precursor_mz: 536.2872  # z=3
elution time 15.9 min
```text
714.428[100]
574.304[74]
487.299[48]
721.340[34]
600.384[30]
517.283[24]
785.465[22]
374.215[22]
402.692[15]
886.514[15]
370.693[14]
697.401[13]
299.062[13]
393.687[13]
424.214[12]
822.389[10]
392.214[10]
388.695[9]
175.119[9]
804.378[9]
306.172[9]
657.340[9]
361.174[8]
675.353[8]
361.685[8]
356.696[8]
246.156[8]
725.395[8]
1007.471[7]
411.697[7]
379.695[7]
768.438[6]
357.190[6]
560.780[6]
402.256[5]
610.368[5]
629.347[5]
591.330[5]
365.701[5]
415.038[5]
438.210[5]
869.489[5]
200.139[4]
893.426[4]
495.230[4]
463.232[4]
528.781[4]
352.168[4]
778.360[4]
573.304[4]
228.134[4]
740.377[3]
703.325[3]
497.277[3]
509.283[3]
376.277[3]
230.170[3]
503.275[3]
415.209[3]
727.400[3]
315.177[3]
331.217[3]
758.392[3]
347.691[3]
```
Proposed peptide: (tmt)-TADGM(ox)TANLLQAR (very strong, 99%)
Formula: C63[13C]4H116N19[15N]O23S
Mass error: +3.1 ppm
Bond coverage: 12 of 12
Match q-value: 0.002
Measured neutral mass: 1605.840 Da
Stretches of unproven order: none
Peaks accounted for: 175.119 = y1 | 200.139 = internal NL-CO | 228.134 = internal NL | 230.170 = cleaved tag | 246.156 = y2 | 331.217 = b1 | 357.190 = y3-NH3 | 374.215 = y3 | 402.256 = b2 | 487.299 = y4 | 517.283 = b3 | 574.304 = b4 | 600.384 = y5 | 657.340 = b5-CH4SO | 697.401 = y6-NH3 | 703.325 = b5-H2O | 714.428 = y6 | 721.340 = b5 | 758.392 = b6-CH4SO | 768.438 = y7-NH3 | 785.465 = y7 | 804.378 = b6-H2O | 822.389 = b6 | 869.489 = y8-NH3 | 886.514 = y8 | 893.426 = b7 | 1007.471 = b8

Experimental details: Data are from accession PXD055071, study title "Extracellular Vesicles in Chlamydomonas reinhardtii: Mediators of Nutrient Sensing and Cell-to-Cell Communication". Taxonomy: Chlamydomonas reinhardtii. Recorded for this sample: material: extracellular vesicles from culture medium. Protein digestion was performed with trypsin. Instrument used: Orbitrap Fusion. Fragmentation used: HCD.